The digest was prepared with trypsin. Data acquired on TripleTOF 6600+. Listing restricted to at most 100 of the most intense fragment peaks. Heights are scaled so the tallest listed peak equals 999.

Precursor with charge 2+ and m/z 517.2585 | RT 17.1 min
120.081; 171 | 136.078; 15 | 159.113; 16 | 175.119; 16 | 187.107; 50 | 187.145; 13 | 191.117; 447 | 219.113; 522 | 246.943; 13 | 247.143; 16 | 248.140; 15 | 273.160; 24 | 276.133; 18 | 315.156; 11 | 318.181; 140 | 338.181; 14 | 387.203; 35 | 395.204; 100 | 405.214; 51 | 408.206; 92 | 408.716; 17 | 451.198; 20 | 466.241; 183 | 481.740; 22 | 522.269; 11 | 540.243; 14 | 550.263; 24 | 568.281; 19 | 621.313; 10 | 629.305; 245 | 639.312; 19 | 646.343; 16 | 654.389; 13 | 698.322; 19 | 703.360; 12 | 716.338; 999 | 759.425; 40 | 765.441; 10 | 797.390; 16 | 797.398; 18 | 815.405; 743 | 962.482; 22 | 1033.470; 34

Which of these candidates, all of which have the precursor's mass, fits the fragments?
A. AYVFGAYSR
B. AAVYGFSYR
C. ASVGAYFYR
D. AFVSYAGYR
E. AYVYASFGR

Answer: D
Tally of matched b and y ions: 3 for A, 7 for B, 4 for C, 16 for D and 5 for E.

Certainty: almost certain
Matched peaks: [(175.119, "y1"), (338.181, "y2"), (395.204, "y3"), (466.241, "y4"), (629.305, "y5"), (315.156, "y5++"), (716.338, "y6"), (815.405, "y7"), (408.206, "y7++"), (962.482, "y8"), (481.740, "y8++"), (219.113, "b2"), (318.181, "b3"), (405.214, "b4"), (568.281, "b5"), (639.312, "b6"), (698.322, "y6-H2O"), (797.390, "y7-H2O"), (387.203, "b4-H2O"), (550.263, "b5-H2O"), (191.117, "a2"), (159.113, "internal VS-CO"), (187.107, "internal VS"), (247.143, "internal FV"), (120.081, "imm(F)"), (136.078, "imm(Y)")]